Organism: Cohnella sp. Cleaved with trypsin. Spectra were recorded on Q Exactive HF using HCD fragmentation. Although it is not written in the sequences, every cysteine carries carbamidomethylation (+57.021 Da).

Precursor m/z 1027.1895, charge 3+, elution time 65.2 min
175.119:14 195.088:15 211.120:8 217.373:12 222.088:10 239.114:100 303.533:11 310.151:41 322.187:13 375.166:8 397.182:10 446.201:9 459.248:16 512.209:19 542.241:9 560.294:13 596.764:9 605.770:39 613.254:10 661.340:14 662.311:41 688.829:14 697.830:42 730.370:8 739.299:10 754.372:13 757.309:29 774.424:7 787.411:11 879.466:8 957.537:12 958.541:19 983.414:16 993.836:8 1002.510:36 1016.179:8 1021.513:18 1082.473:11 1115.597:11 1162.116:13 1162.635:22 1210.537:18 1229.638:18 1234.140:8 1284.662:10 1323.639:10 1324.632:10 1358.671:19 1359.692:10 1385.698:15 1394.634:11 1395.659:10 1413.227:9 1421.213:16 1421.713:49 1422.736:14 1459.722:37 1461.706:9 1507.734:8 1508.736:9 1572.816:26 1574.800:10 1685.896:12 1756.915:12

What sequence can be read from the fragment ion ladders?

From precursor m/z 1027.1895 and charge 3+, the neutral mass comes to 3078.547 Da.

y ladder from the C-terminus, baseline water + proton = 19.018:
y1 175.119: +156.101 = R
y2 322.187: +147.068 = F
y3 459.248: +137.061 = H
y4 560.294: +101.046 = T
y5 661.340: +101.046 = T
y6 774.424: +113.084 = L/I
y8 1002.510: +228.086 = tentatively M + P, or N + N, order unknown
y9 1115.597: +113.087 = L/I
y10 1229.638: +114.041 = N
y11 1358.671: +129.033 = E
y12 1459.722: +101.051 = T
y13 1572.816: +113.094 = L/I
y14 1685.896: +113.080 = L/I
y15 1756.915: +71.019 = A
From the last y ion to the whole peptide (MH+): 1322.64 = an unresolved gap

The b series is read from the N-terminus and starts from a proton (1.007):
b2 239.114: +238.107 = tentatively H + T, order unknown
b3 310.151: +71.037 = A
b4 397.182: +87.031 = S
b5 512.209: +115.027 = D
b6 613.254: +101.045 = T
b8 757.309: +144.055 = tentatively G + S, order unknown
b10 983.414: +226.105 = tentatively E + P, order unknown
b11 1082.473: +99.059 = V
b12 1210.537: +128.064 = Q
b 1507.734: +297.197 = an unresolved gap

b 1210.537 plus y 1756.915 differs from the neutral mass plus two protons by 113.11 = L/I

The steps fix {238.107}ASDT{144.055}{226.105}VQLALLTENL{228.086}LTTHFR, where a mass stands for residues that they leave open. Read L as L or I.

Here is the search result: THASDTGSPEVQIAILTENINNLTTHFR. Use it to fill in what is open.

The gap of 238.107 is TH, calculated 238.107.
The gap of 144.055 is GS, calculated 144.053.
The gap of 226.105 is PE, calculated 226.095.
The gap of 228.086 is NN, calculated 228.086.
The peptide's calculated mass is 3078.537 Da.

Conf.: almost certain, 99%
Fragment assignments: 175.12 [y1], 211.12 [a2], 239.11 [b2], 310.15 [b3], 322.19 [y2], 397.18 [b4], 459.25 [y3], 512.21 [b5], 560.29 [y4], 596.76 [b12-H2O++], 605.77 [b12++], 613.25 [b6], 661.34 [y5], 662.31 [b13++], 688.83 [b14-H2O++], 697.83 [b14++], 730.37 [y12++], 739.30 [b8-H2O], 754.37 [b15++], 757.31 [b8], 774.42 [y6], 983.41 [b10], 1002.51 [y8], 1021.51 [p-NH3+++], 1082.47 [b11], 1115.60 [y9], 1162.12 [y20++], 1210.54 [b12], 1229.64 [y10], 1234.14 [y22++], 1284.66 [y23++], 1358.67 [y11], 1385.70 [y25++], 1394.63 [b14], 1421.21 [y26++], 1421.71 [y26++ 13C], 1459.72 [y12], 1507.73 [b15], 1508.74 [b15 13C], 1572.82 [y13], 1685.90 [y14], 1756.92 [y15]